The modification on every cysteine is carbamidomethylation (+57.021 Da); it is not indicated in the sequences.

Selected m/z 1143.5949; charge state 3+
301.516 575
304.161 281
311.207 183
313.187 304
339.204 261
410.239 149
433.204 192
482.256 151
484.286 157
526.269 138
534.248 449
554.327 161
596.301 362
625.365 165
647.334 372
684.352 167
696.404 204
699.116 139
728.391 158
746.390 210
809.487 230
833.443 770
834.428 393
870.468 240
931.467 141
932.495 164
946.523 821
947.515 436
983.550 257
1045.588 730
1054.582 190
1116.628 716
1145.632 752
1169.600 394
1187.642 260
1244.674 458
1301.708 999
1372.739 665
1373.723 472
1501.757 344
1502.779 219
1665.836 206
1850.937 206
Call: SSPSKGALAAIADPAGLAADYEAGGAAVISVLTEER
Probability: 99%
Close rivals: nothing close
Modifications: none
Elemental formula: C148H242N40O53
Theoretical neutral mass: 3427.7471 Da
Precursor error: +4.6 ppm
Source protein: Indole-3-glycerol phosphate synthase (trpC, A0ABY6I6V4)
Location: 58-93
Measured neutral mass: 3427.763 Da
Stretches of unproven order: S1-L8, P14-A18, A19-Y21, E35-R36
Ions assigned:
ion	m/z
y2	304.161
y3	433.204
y4	534.248
y5	647.334
y6	746.390
y7	833.443
y8	946.523
y9	1045.588
y10	1116.628
y11	1187.642
y12	1244.674
y13	1301.708
y14	1372.739
y15	1501.757
y18	1850.937
b8	728.391
b10	870.468
b11	983.550
b12	1054.582
b13	1169.600
b6-18	526.269
int. PSK	313.187
int. PAGL	339.204
int. PAGLA	410.239
int. PSKGAL	554.327

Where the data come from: Organism of origin: Streptomyces peucetius subsp. caesius. The peptides come from proteins digested with trypsin. For these measurements the instrument was Q Exactive HF and fragmentation was done by HCD.